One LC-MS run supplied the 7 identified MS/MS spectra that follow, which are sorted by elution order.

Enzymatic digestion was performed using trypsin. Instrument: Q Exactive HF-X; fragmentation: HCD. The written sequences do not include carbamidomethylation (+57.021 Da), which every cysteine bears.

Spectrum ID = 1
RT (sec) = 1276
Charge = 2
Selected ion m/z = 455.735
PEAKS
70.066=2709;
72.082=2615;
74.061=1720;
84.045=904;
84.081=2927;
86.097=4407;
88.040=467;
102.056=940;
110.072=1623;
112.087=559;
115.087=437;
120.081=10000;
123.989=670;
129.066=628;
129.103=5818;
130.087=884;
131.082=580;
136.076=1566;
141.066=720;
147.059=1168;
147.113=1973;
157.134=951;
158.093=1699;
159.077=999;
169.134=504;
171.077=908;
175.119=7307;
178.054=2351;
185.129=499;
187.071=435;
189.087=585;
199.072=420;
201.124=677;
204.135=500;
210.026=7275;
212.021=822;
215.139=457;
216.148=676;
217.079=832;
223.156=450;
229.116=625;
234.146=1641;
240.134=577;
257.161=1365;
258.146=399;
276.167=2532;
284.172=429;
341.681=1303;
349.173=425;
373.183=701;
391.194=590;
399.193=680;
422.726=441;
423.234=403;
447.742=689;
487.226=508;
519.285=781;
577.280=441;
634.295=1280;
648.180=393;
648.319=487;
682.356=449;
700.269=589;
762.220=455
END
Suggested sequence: IDYKDTR - 0.99
Bonds covered: 6 of 6
Identified fragments: 175.119 y1 | 86.097 imm L/I | 84.081 imm K-17 | 276.167 y2 | 74.061 imm T | 158.093 y1-17 | 136.076 imm Y | 341.681 y5(2+) | 519.285 y4 | 373.183 y3-18 | 399.193 y6(2+) | 201.124 a2 | 229.116 b2 | 391.194 y3 | 112.087 imm R-17 | 88.040 imm D | 682.356 y5

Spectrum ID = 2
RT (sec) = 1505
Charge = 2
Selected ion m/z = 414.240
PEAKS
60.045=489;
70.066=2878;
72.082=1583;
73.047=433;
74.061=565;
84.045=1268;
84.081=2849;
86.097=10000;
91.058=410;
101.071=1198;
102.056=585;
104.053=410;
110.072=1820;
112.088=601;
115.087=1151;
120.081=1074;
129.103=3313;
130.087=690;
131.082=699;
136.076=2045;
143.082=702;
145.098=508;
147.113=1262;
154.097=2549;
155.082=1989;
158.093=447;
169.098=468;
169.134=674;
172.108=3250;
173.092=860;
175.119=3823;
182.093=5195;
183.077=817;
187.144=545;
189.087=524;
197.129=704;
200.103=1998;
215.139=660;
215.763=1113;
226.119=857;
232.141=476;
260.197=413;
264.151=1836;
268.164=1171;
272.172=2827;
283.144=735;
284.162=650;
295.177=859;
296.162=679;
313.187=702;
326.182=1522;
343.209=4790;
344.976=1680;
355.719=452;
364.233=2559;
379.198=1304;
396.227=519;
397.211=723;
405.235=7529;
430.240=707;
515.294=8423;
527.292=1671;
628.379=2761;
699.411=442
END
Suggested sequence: QAITAPAR - 0.99
Bonds covered: 5 of 7
Identified fragments: 86.097 imm L/I | 515.294 y5 | 405.235 precursor-18(2+) | 182.093 b2-18 | 343.209 y3 | 175.119 y1 | 172.108 a2 | 70.066 imm P | 628.379 y6 | 200.103 b2 | 155.082 int(TA-18) | 326.182 y3-17 | 84.045 imm Q-17 | 101.071 a1 | 173.092 int(TA) | 295.177 b3-18 | 183.077 b2-17 | 397.211 b4-17 | 197.129 int(IT-18) | 313.187 b3 | 296.162 b3-17 | 215.139 int(IT) | 112.088 imm R-17 | 74.061 imm T | 187.144 int(IT-28) | 396.227 b4-18 | 145.098 int(TA-28) | 169.098 int(AP) | 158.093 y1-17 | 699.411 y7

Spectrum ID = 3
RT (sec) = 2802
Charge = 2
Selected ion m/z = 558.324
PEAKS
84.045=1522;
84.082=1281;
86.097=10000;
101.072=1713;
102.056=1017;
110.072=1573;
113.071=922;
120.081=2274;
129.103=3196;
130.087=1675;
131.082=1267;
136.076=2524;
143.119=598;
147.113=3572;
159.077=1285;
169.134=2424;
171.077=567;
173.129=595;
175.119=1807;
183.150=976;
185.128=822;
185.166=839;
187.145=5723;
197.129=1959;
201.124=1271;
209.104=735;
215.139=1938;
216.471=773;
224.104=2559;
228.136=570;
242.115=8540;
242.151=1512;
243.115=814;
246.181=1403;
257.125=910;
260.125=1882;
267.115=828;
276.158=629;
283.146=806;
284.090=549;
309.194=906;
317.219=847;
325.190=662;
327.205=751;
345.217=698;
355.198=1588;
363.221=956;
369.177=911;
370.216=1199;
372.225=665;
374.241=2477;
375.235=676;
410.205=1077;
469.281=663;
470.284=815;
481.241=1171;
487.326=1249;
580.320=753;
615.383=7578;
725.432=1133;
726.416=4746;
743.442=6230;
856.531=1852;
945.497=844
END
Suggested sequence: TGTIVVGQNVK - 0.99
Bonds covered: 5 of 10
Identified fragments: 86.097 imm L/I | 242.115 b3-18 | 743.442 y7 | 726.416 y7-17 | 147.113 y1 | 129.103 y1-18 | 260.125 b3 | 856.531 y8 | 101.072 imm Q | 130.087 y1-17 | 355.198 b4-18 | 84.045 imm Q-17 | 246.181 y2 | 159.077 b2 | 84.082 imm K-17 | 131.082 a2 | 470.284 y9-18(2+) | 372.225 y7(2+)

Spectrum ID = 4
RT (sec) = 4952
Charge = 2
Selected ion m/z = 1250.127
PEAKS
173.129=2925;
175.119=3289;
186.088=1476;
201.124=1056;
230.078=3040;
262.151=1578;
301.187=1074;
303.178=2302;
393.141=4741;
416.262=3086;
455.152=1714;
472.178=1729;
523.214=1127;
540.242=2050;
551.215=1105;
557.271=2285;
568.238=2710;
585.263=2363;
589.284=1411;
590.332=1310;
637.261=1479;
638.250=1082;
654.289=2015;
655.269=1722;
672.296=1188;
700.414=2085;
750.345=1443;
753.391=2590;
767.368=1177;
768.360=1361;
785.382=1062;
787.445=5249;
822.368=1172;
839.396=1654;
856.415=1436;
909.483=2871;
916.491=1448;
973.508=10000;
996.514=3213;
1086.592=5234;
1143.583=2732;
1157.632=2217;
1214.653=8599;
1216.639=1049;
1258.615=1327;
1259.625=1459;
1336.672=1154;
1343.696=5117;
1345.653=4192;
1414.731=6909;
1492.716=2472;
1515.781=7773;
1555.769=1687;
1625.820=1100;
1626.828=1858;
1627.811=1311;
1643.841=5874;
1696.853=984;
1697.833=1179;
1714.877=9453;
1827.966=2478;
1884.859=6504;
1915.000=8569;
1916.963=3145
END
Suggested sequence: NSNDGVSLAQVAEGALGESGNILQR - 0.99
Bonds covered: 12 of 24
Identified fragments: 973.508 y9 | 1214.653 y12 | 1414.731 y14 | 787.445 y7 | 1086.592 y10 | 1343.696 y13 | 175.119 y1 | 416.262 y3 | 303.178 y2 | 1157.632 y11 | 700.414 y6 | 916.491 y8

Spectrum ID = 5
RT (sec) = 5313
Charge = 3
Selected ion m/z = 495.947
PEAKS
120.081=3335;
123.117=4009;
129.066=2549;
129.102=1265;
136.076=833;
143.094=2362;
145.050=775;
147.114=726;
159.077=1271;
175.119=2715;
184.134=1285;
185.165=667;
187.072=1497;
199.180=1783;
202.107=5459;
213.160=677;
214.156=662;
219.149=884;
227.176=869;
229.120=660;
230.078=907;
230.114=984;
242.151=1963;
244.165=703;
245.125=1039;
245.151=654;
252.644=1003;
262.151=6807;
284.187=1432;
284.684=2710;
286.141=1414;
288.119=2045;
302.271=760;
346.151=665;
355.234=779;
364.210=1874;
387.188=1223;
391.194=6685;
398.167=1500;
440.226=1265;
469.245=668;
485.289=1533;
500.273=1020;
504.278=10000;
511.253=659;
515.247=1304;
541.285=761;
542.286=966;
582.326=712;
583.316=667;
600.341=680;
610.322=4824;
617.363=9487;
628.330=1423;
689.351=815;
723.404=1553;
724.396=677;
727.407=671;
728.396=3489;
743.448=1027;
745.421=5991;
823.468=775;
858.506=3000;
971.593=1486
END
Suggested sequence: GATGEVLLQLLESR - 0.99
Bonds covered: 10 of 13
Identified fragments: 504.278 y4 | 617.363 y5 | 262.151 y2 | 391.194 y3 | 745.421 y6 | 610.322 b7-18 | 728.396 y6-17 | 858.506 y7 | 175.119 y1 | 129.066 b2 | 288.119 int(TGE) | 242.151 int(LQ) | 364.210 y6-18(2+) | 199.180 int(LL-28) | 723.404 b8-18 | 398.167 b5-18 | 187.072 int(GE) | 971.593 y8 | 628.330 b7 | 286.141 int(GEV) | 515.247 b6 | 159.077 int(TG) | 387.188 int(TGEV) | 245.125 y2-17 | 252.644 y4(2+) | 230.114 b3 | 227.176 int(LL) | 355.234 int(LLQ) | 600.341 y5-17 | 213.160 int(VL) | 727.407 y6-18 | 185.165 int(VL-28) | 214.156 int(LQ-28) | 229.120 int(EV)

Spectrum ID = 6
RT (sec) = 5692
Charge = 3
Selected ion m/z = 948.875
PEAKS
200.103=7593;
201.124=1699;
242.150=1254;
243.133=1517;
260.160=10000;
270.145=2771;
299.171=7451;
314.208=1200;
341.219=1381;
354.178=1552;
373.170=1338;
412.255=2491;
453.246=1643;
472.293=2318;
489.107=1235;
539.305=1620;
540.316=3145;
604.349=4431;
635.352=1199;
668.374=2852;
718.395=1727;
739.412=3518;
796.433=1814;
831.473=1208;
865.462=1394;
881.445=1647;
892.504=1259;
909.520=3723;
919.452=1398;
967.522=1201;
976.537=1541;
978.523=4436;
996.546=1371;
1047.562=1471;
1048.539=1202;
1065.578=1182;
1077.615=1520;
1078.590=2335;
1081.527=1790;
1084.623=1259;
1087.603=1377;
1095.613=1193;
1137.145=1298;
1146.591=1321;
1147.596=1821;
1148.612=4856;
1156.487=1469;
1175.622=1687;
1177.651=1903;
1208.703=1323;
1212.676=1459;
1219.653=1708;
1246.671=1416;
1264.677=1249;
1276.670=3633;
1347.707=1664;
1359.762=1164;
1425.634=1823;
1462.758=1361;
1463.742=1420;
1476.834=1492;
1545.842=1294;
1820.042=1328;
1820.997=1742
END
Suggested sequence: AQVLQQAGISVLAQANARPQQVLSLLQ - 0.99
Bonds covered: 13 of 26
Identified fragments: 260.160 y2 | 200.103 b2 | 299.171 b3 | 978.523 b10-18 | 909.520 b9 | 739.412 b7 | 540.316 b5 | 668.374 b6 | 412.255 b4 | 1078.590 b11-17 | 796.433 b8 | 201.124 int(IS) | 453.246 int(PQQV) | 354.178 int(PQQ) | 1077.615 b11-18 | 243.133 y2-17 | 341.219 int(QVL) | 996.546 b10 | 1820.042 b18 | 1208.703 b12 | 892.504 b9-17 | 242.150 y2-18 | 314.208 int(LSL) | 1095.613 b11
Likely co-fragmented peptide: SSIFDAGAGIM(ox)LNPNFVK/2 at m/z 948.98, with 604.349 y5 | 831.473 y7 | 919.452 b10 | 1148.612 y10 | 1219.653 y11 | 1276.670 y12 | 1347.707 y13

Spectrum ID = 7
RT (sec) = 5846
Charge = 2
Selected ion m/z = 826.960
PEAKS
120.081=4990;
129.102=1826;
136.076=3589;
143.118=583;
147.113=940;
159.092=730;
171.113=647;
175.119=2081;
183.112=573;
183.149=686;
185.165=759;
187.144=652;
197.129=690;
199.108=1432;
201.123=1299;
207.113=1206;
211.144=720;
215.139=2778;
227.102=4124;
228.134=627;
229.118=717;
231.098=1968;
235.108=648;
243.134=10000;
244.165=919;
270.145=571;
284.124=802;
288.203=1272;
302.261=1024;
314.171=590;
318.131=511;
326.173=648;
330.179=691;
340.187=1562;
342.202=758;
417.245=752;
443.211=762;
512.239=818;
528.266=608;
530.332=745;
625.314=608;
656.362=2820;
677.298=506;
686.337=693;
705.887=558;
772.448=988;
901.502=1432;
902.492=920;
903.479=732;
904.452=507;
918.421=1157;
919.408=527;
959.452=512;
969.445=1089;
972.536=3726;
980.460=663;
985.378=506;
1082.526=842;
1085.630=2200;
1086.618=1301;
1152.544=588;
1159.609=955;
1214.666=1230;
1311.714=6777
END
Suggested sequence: IEVPEIAEELIEIR - 0.99
Bonds covered: 10 of 13
Identified fragments: 243.134 b2 | 1311.714 y11 | 227.102 int(PE) | 972.536 y8 | 656.362 y11(2+) | 215.139 a2 | 1085.630 y9 | 175.119 y1 | 340.187 int(PEI) | 199.108 int(PE-28) | 901.502 y7 | 201.123 int(EV-28) | 288.203 y2 | 1214.666 y10 | 443.211 int(EIAE) | 342.202 b3 | 417.245 y3 | 530.332 y4 | 229.118 int(EV) | 197.129 int(VP) | 326.173 int(EVP) | 314.171 int(EIA)